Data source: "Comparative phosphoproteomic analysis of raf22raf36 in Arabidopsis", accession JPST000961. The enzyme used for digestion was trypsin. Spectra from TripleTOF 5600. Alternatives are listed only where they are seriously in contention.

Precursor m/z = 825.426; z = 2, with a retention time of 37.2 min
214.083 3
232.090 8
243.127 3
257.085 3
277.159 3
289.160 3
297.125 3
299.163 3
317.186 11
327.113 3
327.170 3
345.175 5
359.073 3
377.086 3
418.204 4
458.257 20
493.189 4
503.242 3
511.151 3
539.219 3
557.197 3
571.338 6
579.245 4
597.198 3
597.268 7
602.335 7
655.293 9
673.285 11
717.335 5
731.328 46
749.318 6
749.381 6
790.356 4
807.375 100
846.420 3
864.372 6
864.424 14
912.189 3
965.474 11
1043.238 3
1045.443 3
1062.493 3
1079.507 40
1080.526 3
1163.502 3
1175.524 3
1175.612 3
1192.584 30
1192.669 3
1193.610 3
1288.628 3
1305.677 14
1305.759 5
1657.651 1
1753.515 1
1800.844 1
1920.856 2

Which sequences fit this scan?
  SSGIIINTFDALENR	firm

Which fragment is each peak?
{"214.083": "b(3)-H2O", "232.090": "b(3)", "289.160": "y(2)", "327.170": "b(4)-H2O", "345.175": "b(4)", "418.204": "y(3)", "458.257": "b(5)", "571.338": "b(6)", "602.335": "y(5)", "846.420": "y(7)-H2O", "864.424": "y(7)", "965.474": "y(8)", "1062.493": "y(9)-NH3", "1079.507": "y(9)", "1192.584": "y(10)", "1288.628": "y(11)-NH3", "1305.677": "y(11)"}